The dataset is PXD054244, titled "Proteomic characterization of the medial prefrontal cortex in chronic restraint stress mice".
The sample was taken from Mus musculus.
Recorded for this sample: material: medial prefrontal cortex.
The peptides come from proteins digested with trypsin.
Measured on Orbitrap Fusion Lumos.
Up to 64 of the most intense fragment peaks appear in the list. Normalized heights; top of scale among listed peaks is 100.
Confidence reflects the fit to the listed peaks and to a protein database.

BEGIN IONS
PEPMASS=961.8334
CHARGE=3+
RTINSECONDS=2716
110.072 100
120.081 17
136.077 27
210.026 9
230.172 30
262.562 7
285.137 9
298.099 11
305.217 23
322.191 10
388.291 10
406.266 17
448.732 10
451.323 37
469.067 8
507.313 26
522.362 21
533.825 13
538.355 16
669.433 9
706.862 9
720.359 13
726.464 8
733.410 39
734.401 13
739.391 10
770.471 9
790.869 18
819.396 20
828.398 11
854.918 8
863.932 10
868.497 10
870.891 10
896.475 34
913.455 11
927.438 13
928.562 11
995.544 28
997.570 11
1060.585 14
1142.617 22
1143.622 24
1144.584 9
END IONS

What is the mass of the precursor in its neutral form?
Evaluating 3 × (m/z − 1.00728) gives 2882.478 Da.

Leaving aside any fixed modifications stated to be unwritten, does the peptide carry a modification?
Yes, the following: a TMTpro tag on the N-terminus, carbamidomethylation on C9 and a TMTpro tag on K20.

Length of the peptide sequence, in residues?
The peptide is 20 residues long.

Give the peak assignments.
  451.323 y1 +K(tmtpro)
  522.362 y2 +A
  669.433 y3 +F
  770.471 y4 +T
  928.562 y6 +SA
  406.266 b1 +(tmtpro)-T
  507.313 b2 +T
  733.410 b4 +PE
  896.475 b5 +Y
  995.544 b6 +V
  1142.617 b7 +F
  720.359 b9++ +HC(cam)
  819.396 b11-NH3++
  854.918 b12-NH3++
  285.137 internal-FH
  298.099 internal-HC(cam)
  110.072 Imm-H
  120.081 Imm-F
  136.077 Imm-Y
  305.217 whole tag
  1143.622 b7 isotope

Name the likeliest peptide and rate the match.
(tmtpro)-TTPEYVFHC(cam)QSAVMSATFAK(tmtpro)
Match confidence: 99%
Competing matches: none found

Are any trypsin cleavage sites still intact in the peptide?
No site was missed.